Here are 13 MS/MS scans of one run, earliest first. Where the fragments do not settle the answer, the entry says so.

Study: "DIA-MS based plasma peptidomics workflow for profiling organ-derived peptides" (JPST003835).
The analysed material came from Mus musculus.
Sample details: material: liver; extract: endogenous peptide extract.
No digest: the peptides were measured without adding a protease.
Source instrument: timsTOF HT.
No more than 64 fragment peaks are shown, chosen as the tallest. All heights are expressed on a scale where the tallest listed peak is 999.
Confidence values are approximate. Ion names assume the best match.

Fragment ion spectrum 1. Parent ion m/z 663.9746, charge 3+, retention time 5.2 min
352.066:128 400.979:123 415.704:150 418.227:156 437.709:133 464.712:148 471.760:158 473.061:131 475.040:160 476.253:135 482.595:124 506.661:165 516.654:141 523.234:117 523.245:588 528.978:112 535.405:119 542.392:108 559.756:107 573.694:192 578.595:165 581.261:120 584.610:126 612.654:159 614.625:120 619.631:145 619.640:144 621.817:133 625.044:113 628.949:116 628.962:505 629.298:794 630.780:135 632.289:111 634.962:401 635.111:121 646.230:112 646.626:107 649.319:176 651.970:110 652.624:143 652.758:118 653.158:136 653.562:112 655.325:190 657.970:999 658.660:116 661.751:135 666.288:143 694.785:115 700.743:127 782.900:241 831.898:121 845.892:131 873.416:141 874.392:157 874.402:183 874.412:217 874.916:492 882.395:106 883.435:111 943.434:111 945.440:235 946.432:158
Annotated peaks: 415.70 is b7^2, 523.25 is y10^2, 629.30 is b12-H2O^2, 657.97 is precursor-H2O^3, 845.89 is b15^2, 874.40 is b16^2, 945.44 is b8
Plausible peptides:
- ARETKEDDTAGTRMQGHS, 90%
Modified residues: none | Matched intensity: 26% | Protein match: Dihydropyrimidinase (Dpys, Q9EQF5) | Species: Mus musculus | Observed mass: 1988.902 Da

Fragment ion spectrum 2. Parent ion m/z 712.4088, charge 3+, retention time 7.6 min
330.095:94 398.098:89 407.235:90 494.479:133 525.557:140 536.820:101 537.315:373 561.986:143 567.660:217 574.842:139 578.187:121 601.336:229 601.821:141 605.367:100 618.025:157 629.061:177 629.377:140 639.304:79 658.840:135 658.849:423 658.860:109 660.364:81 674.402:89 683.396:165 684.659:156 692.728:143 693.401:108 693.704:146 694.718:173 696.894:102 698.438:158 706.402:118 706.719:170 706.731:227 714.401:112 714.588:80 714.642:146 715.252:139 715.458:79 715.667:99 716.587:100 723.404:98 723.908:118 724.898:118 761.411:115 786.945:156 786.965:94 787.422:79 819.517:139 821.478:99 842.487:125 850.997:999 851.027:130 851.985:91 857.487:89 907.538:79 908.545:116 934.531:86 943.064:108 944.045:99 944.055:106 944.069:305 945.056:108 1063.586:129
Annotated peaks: 407.24 is y7-NH3^2, 536.82 is y9^2, 601.34 is y10^2, 658.85 is y11^2, 674.40 is y6, 683.40 is y17^3, 706.40 is precursor-H2O^3, 706.73 is precursor-NH3^3, 714.40 is y12-NH3^2, 786.95 is y13^2, 819.52 is b7, 842.49 is y14-NH3^2, 851.00 is y14^2, 907.54 is y15^2, 934.53 is b8, 943.06 is y16^2, 1063.59 is b9
Plausible peptides:
- SYAIKKKDELERVAKSNR, 90%
Modified residues: none | Matched intensity: 35% | Protein match: Small ribosomal subunit protein uS7 (Rps5, P97461) | Species: Mus musculus | Observed mass: 2134.205 Da

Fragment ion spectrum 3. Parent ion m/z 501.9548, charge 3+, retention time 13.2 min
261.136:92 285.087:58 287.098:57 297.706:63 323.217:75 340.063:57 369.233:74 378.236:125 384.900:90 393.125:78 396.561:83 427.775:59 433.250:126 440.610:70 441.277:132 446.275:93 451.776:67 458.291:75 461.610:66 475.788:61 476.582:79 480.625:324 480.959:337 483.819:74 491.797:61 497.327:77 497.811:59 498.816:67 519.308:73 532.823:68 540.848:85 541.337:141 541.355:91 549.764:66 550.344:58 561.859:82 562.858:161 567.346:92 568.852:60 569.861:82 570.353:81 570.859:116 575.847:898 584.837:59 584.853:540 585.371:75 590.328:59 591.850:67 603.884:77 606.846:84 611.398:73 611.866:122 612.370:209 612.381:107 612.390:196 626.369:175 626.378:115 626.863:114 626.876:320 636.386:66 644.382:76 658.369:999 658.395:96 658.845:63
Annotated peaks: 441.28 is b8^2, 480.63 is precursor-CH4SO^3, 480.96 is precursor-CH4SO^3 iso1, 497.81 is b9^2, 532.82 is b10-NH3^2, 541.34 is b10^2, 575.85 is b11-H2O^2, 584.85 is b11^2, 658.37 is b12^2
Plausible peptides:
- RAKGRVVNISSM[+15.9949]LG, 90%
Modified residues: oxidation on M12 | Matched intensity: 41% | Protein match: D-beta-hydroxybutyrate dehydrogenase, mitochondrial (Bdh1, Q80XN0) | Species: Mus musculus | Observed mass: 1502.843 Da

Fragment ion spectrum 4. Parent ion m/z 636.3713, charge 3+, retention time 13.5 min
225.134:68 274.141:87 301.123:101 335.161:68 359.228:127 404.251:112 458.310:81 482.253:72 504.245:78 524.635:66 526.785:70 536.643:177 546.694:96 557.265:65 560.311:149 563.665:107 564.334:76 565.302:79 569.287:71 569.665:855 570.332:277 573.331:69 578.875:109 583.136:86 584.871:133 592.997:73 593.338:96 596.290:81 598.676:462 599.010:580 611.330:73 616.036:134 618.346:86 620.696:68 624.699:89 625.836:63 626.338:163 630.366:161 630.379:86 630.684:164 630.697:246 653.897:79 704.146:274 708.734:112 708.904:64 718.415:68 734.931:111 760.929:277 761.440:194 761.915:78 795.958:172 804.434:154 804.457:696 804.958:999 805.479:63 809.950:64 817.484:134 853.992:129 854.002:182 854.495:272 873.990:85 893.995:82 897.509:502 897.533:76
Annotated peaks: 274.14 is SVS internal, 458.31 is y4, 536.64 is y15^3, 569.29 is b11^2, 569.67 is y16^3, 584.87 is y11^2, 598.68 is y17^3, 599.01 is y17^3 iso1, 625.84 is b12^2, 630.37 is precursor-H2O^3, 630.70 is precursor-NH3^3, 708.90 is y13-NH3^2, 760.93 is b15^2, 795.96 is y15-NH3^2, 804.46 is y15^2, 804.96 is y15^2 iso1, 853.99 is y16^2, 897.51 is y17^2
Plausible peptides:
- LSVSSQHRGQGIAKALVR, 90%
Modified residues: none | Matched intensity: 53% | Observed mass: 1906.092 Da

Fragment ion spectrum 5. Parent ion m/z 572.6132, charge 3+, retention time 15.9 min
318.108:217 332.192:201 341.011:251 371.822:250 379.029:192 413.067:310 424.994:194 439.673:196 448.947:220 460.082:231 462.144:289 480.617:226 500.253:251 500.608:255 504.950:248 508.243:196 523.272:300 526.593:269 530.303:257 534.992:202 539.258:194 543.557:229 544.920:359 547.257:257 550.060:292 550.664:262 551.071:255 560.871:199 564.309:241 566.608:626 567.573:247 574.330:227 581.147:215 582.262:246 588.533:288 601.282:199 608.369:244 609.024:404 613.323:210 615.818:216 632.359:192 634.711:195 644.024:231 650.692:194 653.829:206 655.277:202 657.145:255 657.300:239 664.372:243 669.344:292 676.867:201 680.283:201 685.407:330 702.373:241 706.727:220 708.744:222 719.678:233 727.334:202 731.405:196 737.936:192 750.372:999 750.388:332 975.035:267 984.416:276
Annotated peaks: 332.19 is y6^2, 547.26 is b5-H2O, 566.61 is precursor-H2O^3, 582.26 is b10-H2O^2, 680.28 is b6, 750.37 is y13^2
Plausible peptides:
- TDYGKDLMEKAKTSE, 60%
- something else, 40%
Observed mass: 1714.818 Da

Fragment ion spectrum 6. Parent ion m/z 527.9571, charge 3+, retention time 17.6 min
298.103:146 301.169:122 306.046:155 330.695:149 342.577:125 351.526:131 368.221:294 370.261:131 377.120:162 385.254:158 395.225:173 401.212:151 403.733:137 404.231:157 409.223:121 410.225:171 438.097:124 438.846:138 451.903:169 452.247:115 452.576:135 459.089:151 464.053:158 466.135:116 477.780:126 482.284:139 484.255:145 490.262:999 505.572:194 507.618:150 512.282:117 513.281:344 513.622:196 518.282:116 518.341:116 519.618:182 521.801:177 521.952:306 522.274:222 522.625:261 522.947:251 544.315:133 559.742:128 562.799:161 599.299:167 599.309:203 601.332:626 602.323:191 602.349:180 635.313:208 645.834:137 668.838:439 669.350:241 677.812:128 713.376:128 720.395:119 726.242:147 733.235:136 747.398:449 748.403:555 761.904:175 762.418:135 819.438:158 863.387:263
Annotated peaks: 301.17 is y5^2, 385.25 is y3, 401.21 is y7-H2O^2, 409.22 is b7-NH3^2, 410.23 is y7^2, 482.28 is b4-NH3, 521.95 is precursor-H2O^3, 522.27 is precursor-NH3^3, 599.31 is b10^2, 601.33 is y5, 668.84 is b11-NH3^2, 713.38 is y12^2, 748.40 is y6, 819.44 is y7
Plausible peptides:
- RVRSYTAFSERPL, 90%
Modified residues: none | Matched intensity: 27% | Protein match: F-box only protein 9 (Fbxo9, Q8BK06) | Species: Mus musculus | Observed mass: 1580.849 Da

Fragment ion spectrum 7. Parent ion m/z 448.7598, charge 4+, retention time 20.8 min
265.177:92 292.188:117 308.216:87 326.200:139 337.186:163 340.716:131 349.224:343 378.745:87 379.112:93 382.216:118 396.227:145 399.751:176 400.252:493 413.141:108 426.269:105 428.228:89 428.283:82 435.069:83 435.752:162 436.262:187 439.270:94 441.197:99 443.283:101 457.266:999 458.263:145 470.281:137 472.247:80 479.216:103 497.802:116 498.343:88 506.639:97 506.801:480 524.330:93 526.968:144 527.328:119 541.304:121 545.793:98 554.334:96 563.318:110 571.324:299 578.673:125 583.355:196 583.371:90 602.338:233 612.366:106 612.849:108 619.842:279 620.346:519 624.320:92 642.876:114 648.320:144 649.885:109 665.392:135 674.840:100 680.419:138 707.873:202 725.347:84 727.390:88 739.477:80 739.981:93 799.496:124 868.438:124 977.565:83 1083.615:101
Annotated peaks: 292.19 is y5-NH3^2, 326.20 is b6^2, 340.72 is y6-NH3^2, 349.22 is y6^2, 399.75 is y7^2, 426.27 is b4, 441.20 is PEVD internal, 457.27 is y8^2, 470.28 is y4-NH3, 497.80 is y9-H2O^2, 506.80 is y9^2, 554.33 is b5, 571.32 is y10^2, 583.37 is y5-NH3, 619.84 is y11^2, 680.42 is y6-NH3
Plausible peptides:
- PKVTQPEVDTPLGRVR, 90%
Modified residues: none | Matched intensity: 37% | Protein match: Carboxylesterase 3A (Ces3a, Q63880) | Species: Mus musculus | Observed mass: 1791.010 Da

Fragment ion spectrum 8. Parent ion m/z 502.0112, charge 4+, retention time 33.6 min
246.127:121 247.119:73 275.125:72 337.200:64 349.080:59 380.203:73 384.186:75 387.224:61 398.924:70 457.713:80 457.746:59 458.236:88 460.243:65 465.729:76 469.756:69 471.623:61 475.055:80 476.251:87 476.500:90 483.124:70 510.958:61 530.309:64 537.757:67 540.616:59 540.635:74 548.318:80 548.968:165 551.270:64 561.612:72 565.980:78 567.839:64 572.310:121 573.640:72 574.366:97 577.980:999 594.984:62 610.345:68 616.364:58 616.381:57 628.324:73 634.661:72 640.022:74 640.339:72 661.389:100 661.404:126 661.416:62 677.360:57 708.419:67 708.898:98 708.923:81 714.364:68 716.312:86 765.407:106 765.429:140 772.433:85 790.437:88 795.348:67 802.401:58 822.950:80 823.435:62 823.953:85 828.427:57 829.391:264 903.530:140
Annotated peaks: 246.13 is a2, 548.97 is y14^3, 574.37 is y5, 577.98 is y15^3, 661.40 is y6, 708.42 is y12^2, 708.92 is y12^2 iso1, 765.43 is y13^2, 772.43 is y7-H2O, 790.44 is y7, 822.95 is y14^2, 903.53 is y8
Plausible peptides:
- SWSDNWRGIIESKRASL, 99%
Modified residues: none | Matched intensity: 36% | Protein match: 5'(3')-deoxyribonucleotidase, cytosolic type (Nt5c, Q9JM14) | Species: Mus musculus | Observed mass: 2004.016 Da

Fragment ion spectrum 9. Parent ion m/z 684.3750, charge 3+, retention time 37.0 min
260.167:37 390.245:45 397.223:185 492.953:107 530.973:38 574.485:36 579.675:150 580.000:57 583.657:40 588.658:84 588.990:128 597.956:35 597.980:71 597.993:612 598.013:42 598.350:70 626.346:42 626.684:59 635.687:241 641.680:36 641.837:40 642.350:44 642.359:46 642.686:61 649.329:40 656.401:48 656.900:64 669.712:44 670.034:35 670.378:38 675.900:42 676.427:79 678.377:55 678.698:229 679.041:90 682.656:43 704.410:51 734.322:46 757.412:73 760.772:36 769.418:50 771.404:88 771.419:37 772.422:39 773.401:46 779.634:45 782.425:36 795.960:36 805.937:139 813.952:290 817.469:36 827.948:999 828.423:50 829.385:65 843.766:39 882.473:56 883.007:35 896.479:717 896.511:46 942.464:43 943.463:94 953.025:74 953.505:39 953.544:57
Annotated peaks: 397.22 is y3, 641.84 is b13^2, 675.90 is y13^2, 678.38 is precursor-H2O^3, 678.70 is precursor-NH3^3, 769.42 is y7, 771.40 is b16^2, 827.95 is b17^2, 829.39 is b9, 896.48 is b18^2, 942.46 is b10, 953.03 is b19^2
Plausible peptides:
- [+42.0106]-GTDSRAAGALLARASTLHLQ, 90%
Modified residues: acetylation on the N-terminus | Matched intensity: 40% | Protein match: Glutamate--cysteine ligase regulatory subunit (Gclm, O09172) | Species: Mus musculus | Observed mass: 2050.103 Da

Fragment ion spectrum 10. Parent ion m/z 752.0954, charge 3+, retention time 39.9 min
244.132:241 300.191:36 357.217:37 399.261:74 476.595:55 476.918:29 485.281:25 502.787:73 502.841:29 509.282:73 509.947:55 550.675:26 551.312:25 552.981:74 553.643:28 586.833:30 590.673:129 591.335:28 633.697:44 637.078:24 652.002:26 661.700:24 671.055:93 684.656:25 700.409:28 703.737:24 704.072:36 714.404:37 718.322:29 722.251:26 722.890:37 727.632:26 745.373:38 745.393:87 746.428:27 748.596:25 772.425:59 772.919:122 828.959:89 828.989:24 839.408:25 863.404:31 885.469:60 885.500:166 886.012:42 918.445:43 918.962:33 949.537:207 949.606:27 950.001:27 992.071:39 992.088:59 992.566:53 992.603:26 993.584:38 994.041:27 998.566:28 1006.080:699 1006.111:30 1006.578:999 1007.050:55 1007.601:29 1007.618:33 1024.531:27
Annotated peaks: 244.13 is y2, 300.19 is SVL internal, 357.22 is y3, 485.28 is y4, 502.79 is b8^2, 551.31 is b9^2, 586.83 is b10^2, 671.06 is y18^3, 722.89 is b13^2, 746.43 is precursor-NH3^3, 772.43 is b14^2, 828.96 is b15^2, 885.50 is b16^2, 949.54 is b17^2, 1006.08 is b18^2, 1006.58 is b18^2 iso1, 1007.60 is y9-H2O
Plausible peptides:
- RSRNITYLPAGQSVLLQLPQ, 90%
Modified residues: none | Matched intensity: 60% | Protein match: Prohibitin 1 (Phb1, P67778) | Species: Mus musculus | Observed mass: 2253.264 Da

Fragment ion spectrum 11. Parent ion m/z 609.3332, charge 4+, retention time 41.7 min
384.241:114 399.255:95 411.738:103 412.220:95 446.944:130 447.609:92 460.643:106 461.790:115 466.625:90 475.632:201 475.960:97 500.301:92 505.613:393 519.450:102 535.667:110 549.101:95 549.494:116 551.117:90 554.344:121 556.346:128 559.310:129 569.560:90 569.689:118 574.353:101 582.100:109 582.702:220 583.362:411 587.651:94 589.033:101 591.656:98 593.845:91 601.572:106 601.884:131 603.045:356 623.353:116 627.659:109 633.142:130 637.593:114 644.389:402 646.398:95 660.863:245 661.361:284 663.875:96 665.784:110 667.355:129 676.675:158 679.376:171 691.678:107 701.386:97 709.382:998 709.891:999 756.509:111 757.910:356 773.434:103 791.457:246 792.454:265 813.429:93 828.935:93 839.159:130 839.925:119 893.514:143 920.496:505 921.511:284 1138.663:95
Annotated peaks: 505.61 is y14^3, 623.35 is y5, 644.39 is b6, 660.86 is y12^2, 661.36 is y12^2 iso1, 709.38 is y13^2, 757.91 is y14^2, 773.43 is b7-H2O, 791.46 is b7, 813.43 is y15-H2O^2, 920.50 is b8
Plausible peptides:
- AGRIFVFEPPPGVKANMLRTFS, 90%
Modified residues: none | Matched intensity: 32% | Protein match: Cytoplasmic dynein 1 heavy chain 1 (Dync1h1, Q9JHU4) | Species: Mus musculus | Observed mass: 2433.304 Da

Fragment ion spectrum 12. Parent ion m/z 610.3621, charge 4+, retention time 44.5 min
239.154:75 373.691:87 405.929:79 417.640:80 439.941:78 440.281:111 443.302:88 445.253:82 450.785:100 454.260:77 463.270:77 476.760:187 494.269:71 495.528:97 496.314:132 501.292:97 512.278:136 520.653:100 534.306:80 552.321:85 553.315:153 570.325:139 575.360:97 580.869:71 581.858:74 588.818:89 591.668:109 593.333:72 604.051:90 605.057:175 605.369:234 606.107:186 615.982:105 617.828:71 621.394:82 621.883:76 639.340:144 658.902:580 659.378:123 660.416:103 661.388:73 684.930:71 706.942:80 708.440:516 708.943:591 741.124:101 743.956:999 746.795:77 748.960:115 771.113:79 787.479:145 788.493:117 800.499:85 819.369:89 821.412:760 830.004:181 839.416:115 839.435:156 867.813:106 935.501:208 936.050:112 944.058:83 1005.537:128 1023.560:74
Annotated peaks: 450.79 is y8^2, 476.76 is b9^2, 496.31 is y14^3, 512.28 is b10^2, 552.32 is b5-H2O, 570.33 is b5, 580.87 is y10^2, 606.11 is precursor-NH3^4, 658.90 is y12^2, 659.38 is y6, 708.44 is y13^2, 708.94 is y13^2 iso1, 743.96 is y14^2, 746.80 is y21^3, 787.48 is y7, 800.50 is y15^2, 821.41 is b8-H2O, 839.42 is b8, 935.50 is b9-NH3, 1005.54 is b10-H2O, 1023.56 is b10
Plausible peptides:
- EALKQPDGIAVVGIFLKIGREKG, 90%
Modified residues: none | Matched intensity: 56% | Protein match: Carbonic anhydrase 3 (Ca3, P16015) | Species: Mus musculus | Observed mass: 2437.419 Da

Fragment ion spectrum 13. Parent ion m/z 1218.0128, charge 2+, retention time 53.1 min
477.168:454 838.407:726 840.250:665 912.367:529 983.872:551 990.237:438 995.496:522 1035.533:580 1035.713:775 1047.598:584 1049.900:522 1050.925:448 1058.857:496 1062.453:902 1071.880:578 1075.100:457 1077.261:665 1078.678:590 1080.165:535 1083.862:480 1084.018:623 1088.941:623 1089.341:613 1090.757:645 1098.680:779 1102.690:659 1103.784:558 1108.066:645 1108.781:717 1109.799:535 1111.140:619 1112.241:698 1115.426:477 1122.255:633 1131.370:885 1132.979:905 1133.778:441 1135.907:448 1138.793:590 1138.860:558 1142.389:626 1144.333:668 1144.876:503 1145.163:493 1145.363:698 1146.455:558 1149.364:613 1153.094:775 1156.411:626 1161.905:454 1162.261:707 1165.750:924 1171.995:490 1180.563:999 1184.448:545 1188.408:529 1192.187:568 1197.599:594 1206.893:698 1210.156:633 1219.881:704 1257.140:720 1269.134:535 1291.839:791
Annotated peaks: 838.41 is y7, 1144.33 is b9, 1172.00 is b19-NH3^2
Plausible peptides:
- [+42.0106]-MEDSMDM[+15.9949]DMSPLRPQNYLFG, 20%
- [+42.0106]-MEDSM[+15.9949]DMDMSPLRPQNYLFG, 20%
- [+42.0106]-MEDSMDMDM[+15.9949]SPLRPQNYLFG, 10%
- something else, 50%
Too few site-determining ions to place the modification firmly.
Observed mass: 2434.011 Da